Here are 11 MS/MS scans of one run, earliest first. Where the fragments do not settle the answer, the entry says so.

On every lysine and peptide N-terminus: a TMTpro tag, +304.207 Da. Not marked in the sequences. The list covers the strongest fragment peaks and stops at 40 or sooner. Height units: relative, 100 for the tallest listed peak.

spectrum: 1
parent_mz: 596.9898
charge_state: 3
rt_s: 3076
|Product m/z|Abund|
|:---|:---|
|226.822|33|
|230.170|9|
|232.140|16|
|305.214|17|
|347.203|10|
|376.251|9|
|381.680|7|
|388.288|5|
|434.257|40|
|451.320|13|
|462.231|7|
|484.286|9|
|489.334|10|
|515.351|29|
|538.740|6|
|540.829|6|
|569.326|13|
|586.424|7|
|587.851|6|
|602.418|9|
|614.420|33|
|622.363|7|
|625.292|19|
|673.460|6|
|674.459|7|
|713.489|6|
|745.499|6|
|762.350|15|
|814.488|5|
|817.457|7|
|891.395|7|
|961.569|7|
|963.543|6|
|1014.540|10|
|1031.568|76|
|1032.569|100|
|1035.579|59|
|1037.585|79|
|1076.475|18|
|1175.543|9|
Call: PLVVGQEHYDTAR - firm
Calculated monoisotopic mass: 1787.9491 Da | Backbone bonds with an ion: 8 of 12 | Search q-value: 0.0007 | Observed mass: 1787.948 Da
Peak labels:
347.203: y(3)
462.231: y(4)
625.292: y(5)
762.350: y(6)
381.680: y(6)^2+
891.395: y(7)
1076.475: y(9)
538.740: y(9)^2+
1175.543: y(10)
515.351: b(2)
614.420: b(3)
713.489: b(4)
586.424: a(3)
305.214: whole tag

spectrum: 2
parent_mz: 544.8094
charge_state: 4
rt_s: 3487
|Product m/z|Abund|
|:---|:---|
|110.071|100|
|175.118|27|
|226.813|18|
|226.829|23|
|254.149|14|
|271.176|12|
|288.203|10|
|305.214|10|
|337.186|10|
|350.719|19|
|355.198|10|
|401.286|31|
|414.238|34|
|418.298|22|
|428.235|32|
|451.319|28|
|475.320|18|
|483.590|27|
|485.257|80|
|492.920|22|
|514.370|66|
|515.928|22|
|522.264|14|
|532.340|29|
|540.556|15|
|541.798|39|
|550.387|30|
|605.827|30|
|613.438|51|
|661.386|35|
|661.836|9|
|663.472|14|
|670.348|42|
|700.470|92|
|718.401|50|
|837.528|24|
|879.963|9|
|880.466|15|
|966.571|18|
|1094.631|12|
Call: IGGEGHNLQEHSVILIR - firm
Calculated monoisotopic mass: 2175.2085 Da | Backbone bonds with an ion: 16 of 16 | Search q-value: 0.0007 | Observed mass: 2175.208 Da
Peak labels:
175.118: y(1)
288.203: y(2)
401.286: y(3)
514.370: y(4)
613.438: y(5)
700.470: y(6)
837.528: y(7)
966.571: y(8)
1094.631: y(9)
879.963: y(16)^2+
418.298: b(1)
475.320: b(2)
532.340: b(3)
661.386: b(4)
718.401: b(5)
428.235: b(6)^2+
485.257: b(7)^2+
541.798: b(8)^2+
605.827: b(9)^2+
670.348: b(10)^2+
492.920: b(11)^3+
271.176: y(2)-NH3
661.836: b(10)-NH3^2+
540.556: precursor-NH3^4+
110.071: immonium H
305.214: whole tag
880.466: y(16)^2+ 13C

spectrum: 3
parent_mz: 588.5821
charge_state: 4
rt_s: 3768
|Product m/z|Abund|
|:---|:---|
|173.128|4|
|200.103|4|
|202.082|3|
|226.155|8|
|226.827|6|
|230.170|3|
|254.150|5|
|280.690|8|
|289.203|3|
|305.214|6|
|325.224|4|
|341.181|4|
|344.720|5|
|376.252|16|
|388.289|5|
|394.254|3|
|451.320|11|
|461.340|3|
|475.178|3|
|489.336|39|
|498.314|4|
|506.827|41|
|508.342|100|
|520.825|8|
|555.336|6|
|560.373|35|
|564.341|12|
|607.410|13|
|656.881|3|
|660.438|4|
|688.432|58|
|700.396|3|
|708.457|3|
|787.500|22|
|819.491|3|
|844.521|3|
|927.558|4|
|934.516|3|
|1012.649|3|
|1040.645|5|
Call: AIAQVGT(-h2o)ISANSDETVGK - good
Calculated monoisotopic mass: 2350.2989 Da | Backbone bonds with an ion: 12 of 17 | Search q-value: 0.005 | Observed mass: 2350.299 Da
Peak labels:
451.320: y(1)
508.342: y(2)
607.410: y(3)
708.457: y(4)
376.252: b(1)
489.336: b(2)
560.373: b(3)
688.432: b(4)
787.500: b(5)
844.521: b(6)
927.558: b(7)
1040.645: b(8)
819.491: y(5)-H2O
934.516: y(6)-H2O
461.340: a(2)
660.438: a(4)
1012.649: a(8)
200.103: int AQ
202.082: int NS
254.150: int GT(-h2o)I
341.181: int GT(-h2o)IS
305.214: whole tag

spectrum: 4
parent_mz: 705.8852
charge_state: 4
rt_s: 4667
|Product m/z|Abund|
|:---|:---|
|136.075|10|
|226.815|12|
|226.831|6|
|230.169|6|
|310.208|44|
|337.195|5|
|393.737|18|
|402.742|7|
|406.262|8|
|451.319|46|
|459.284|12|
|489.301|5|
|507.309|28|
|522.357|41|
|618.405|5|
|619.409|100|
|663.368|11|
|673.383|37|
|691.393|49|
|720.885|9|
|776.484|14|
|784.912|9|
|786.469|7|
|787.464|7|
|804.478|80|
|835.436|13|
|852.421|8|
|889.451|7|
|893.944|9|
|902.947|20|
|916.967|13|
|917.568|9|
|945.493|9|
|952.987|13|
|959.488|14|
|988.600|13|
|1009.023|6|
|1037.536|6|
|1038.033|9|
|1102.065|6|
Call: TTPSIIAYTQDGETLVGQPAK and a sodium ion in place of a proton (+21.982 Da), position not fixed by the fragments - good
Observed mass: 2819.512 Da
Peak labels:
451.319: y(1)
522.357: y(2)
619.409: y(3)
310.208: y(3)^2+
720.885: y(11)^2+
784.912: y(12)^2+
835.436: y(13)^2+
916.967: y(14)^2+
1009.023: y(16)^2+
406.262: b(1)
507.309: b(2)
691.393: b(4)
804.478: b(5)
917.568: b(6)
988.600: b(7)
787.464: y(5)-NH3
489.301: b(2)-H2O
673.383: b(4)-H2O
786.469: b(5)-H2O
776.484: a(5)
136.075: immonium Y

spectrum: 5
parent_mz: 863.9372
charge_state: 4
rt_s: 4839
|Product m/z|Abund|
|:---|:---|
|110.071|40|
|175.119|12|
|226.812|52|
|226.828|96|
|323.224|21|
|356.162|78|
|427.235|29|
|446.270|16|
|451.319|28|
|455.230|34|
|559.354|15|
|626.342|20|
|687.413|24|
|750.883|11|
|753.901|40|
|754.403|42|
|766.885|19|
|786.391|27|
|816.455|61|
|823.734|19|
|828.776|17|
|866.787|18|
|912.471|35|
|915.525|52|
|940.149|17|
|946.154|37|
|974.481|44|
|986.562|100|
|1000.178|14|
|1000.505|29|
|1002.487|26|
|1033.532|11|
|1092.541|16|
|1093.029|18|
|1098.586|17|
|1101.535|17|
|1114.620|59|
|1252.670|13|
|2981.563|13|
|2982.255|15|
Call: Q(-nh3)IMVYTHDSIGLGEDGPTHQAVEQLASLR - speculative
Observed mass: 3451.720 Da
Peak labels:
175.119: y(1)
446.270: y(4)
559.354: y(5)
687.413: y(6)
816.455: y(7)
915.525: y(8)
986.562: y(9)
1114.620: y(10)
626.342: y(11)^2+
753.901: y(14)^2+
766.885: b(11)^2+
1002.487: b(16)^2+
1101.535: b(18)^2+
1092.541: b(18)-H2O^2+
1093.029: b(18)-NH3^2+
110.071: immonium H
754.403: y(14)^2+ 13C

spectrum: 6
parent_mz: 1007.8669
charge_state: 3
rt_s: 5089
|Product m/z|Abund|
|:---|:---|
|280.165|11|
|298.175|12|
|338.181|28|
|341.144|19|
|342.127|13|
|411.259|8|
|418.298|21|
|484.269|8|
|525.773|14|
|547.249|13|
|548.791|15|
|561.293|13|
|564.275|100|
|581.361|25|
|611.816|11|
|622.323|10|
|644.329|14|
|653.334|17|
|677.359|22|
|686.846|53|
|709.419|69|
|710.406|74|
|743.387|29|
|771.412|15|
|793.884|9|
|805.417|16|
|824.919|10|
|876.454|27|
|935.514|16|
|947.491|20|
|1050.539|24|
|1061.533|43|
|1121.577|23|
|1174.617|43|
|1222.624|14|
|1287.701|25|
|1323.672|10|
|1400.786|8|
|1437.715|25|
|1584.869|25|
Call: LYQPQ(deam)DATTNPSLILNAAQIPEYR - fair / LYQ(deam)PQDATTNPSLILNAAQIPEYR - speculative
Localization is not certain.
Observed mass: 3020.579 Da
Peak labels under the best match:
338.181: y(2)
564.275: y(4)
677.359: y(5)
805.417: y(6)
876.454: y(7)
947.491: y(8)
1061.533: y(9)
1174.617: y(10)
1287.701: y(11)
1400.786: y(12)
1584.869: y(14)
418.298: b(1)
581.361: b(2)
709.419: b(3)
935.514: b(5)
1050.539: b(6)
1121.577: b(7)
1222.624: b(8)
1323.672: b(9)
1437.715: b(10)
547.249: y(4)-NH3
280.165: int PSL-H2O
298.175: int PSL
342.127: int PQ(deam)D
411.259: int PSLI

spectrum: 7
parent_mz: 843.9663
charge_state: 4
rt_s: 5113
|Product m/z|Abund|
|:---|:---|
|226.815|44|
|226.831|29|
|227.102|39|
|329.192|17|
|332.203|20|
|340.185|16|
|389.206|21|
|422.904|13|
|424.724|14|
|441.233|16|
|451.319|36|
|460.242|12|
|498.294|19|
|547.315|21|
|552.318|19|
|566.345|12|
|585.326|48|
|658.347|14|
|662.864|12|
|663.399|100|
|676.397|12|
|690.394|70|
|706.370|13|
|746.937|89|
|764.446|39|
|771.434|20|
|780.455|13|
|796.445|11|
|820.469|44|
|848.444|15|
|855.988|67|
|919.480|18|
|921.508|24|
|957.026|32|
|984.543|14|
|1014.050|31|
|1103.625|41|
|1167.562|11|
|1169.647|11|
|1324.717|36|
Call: DMAKDPIIFAMANP(ox)EPEITPDK selected as M+1 - good
Calculated monoisotopic mass: 3370.7974 Da | Backbone bonds with an ion: 13 of 21 | Observed mass: 3371.836 Da (M+1 peak)
Peak labels:
451.319: y(1)
566.345: y(2)
663.399: y(3)
332.203: y(3)^2+
764.446: y(4)
1103.625: y(7)
552.318: y(7)^2+
1169.647: b(5)
585.326: b(5)^2+
690.394: b(7)^2+
746.937: b(8)^2+
820.469: b(9)^2+
855.988: b(10)^2+
921.508: b(11)^2+
957.026: b(12)^2+
1014.050: b(13)^2+
227.102: int EP
340.185: int PEI
441.233: int PEIT

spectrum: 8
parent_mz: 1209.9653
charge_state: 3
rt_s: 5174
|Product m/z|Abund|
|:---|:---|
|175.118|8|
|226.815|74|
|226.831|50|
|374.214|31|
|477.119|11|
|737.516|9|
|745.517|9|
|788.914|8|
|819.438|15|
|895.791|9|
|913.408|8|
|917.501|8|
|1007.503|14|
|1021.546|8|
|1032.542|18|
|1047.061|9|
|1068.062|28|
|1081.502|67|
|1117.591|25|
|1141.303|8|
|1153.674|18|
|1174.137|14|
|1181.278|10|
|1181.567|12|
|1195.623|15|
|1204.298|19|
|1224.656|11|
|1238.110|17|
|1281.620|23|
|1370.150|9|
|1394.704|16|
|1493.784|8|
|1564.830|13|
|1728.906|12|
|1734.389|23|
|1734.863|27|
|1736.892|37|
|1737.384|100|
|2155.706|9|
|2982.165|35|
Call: KTAEDYLGEPVTEAVITVPAYFNDAQR and a sodium ion in place of a proton (+21.982 Da), position not fixed by the fragments - good
Observed mass: 3626.874 Da
Peak labels:
175.118: y(1)
374.214: y(3)
913.408: y(7)
1081.502: y(9)
1281.620: y(11)
1394.704: y(12)
1493.784: y(13)
1564.830: y(14)
1238.110: y(22)^2+
737.516: b(1)
1153.674: b(5)
819.438: b(9)^2+
917.501: b(11)^2+
1032.542: b(13)^2+
1068.062: b(14)^2+
1117.591: b(15)^2+
1174.137: b(16)^2+
1224.656: b(17)^2+
1204.298: precursor-NH3^3+

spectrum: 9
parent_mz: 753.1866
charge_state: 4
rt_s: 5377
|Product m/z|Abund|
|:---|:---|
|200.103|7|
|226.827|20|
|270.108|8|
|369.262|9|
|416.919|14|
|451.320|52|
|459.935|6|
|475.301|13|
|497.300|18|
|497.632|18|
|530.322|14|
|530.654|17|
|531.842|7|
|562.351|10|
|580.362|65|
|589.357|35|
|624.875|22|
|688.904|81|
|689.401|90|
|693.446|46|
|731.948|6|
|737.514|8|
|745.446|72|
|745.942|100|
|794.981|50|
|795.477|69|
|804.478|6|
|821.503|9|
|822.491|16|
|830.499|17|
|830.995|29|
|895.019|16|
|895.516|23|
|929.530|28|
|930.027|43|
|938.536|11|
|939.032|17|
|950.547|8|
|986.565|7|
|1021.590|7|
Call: KPDLDAQLVAESIAQQ(deam)LEK - tentative / KPDLDAQLVAESIAQ(deam)QLEK - tentative
Localization is not certain.
Protein match: Small ribosomal subunit protein uS3 (rpsC, Q6MJ20) | Observed mass: 3008.717 Da
Peak labels under the best match:
451.320: y(1)
580.362: y(2)
693.446: y(3)
822.491: y(4)
950.547: y(5)
1021.590: y(6)
737.514: b(1)
369.262: b(1)^2+
475.301: b(3)^2+
531.842: b(4)^2+
589.357: b(5)^2+
624.875: b(6)^2+
688.904: b(7)^2+
745.446: b(8)^2+
794.981: b(9)^2+
830.499: b(10)^2+
895.019: b(11)^2+
938.536: b(12)^2+
562.351: y(2)-H2O
804.478: y(4)-H2O
929.530: b(12)-H2O^2+
930.027: b(12)-NH3^2+
986.565: b(13)-NH3^2+
200.103: int AQ
689.401: b(7)^2+ 13C
745.942: b(8)^2+ 13C
795.477: b(9)^2+ 13C
830.995: b(10)^2+ 13C
895.516: b(11)^2+ 13C
939.032: b(12)^2+ 13C

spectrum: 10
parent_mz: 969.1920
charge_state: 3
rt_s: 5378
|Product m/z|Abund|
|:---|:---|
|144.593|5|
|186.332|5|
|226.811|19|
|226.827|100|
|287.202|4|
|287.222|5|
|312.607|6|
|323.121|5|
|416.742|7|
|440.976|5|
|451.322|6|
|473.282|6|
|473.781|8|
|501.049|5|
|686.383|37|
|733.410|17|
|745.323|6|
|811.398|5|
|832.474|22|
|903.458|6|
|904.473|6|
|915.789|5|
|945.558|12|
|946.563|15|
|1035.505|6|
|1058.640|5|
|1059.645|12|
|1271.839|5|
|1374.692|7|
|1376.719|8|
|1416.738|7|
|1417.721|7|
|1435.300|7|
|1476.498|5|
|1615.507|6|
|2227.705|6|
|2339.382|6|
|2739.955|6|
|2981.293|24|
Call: EGLEVILVNSNPATIM(ox)TDPEIATR selected as M+2 - tentative
Observed mass: 2904.554 Da (M+2 peak)
Peak labels:
686.383: y(6)
733.410: b(4)
832.474: b(5)
945.558: b(6)
1058.640: b(7)
946.563: b(6) 13C
1059.645: b(7) 13C

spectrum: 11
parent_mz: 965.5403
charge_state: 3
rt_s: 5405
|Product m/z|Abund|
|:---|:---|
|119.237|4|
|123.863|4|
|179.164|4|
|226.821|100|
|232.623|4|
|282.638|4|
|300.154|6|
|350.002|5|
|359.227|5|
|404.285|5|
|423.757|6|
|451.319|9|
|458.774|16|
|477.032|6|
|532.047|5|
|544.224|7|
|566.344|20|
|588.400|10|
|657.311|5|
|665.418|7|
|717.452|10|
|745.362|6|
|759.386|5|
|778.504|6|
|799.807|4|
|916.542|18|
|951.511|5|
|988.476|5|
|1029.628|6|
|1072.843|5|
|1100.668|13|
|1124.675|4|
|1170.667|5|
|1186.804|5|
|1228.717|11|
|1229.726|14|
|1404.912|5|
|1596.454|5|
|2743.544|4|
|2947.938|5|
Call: VLAEQALAQPTTDELMTLVN(deam)K - firm
Calculated monoisotopic mass: 2893.5968 Da | Backbone bonds with an ion: 11 of 20 | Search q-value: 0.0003 | Observed mass: 2893.599 Da
Peak labels:
451.319: y(1)
566.344: y(2)
665.418: y(3)
778.504: y(4)
404.285: b(1)
588.400: b(3)
717.452: b(4)
916.542: b(6)
1029.628: b(7)
1100.668: b(8)
1228.717: b(9)
300.154: int PTT
544.224: int PTTDE
657.311: int PTTDEL
1229.726: b(9) 13C

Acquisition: Enzymatic digestion was performed using trypsin. MS instrument: Orbitrap Fusion Lumos.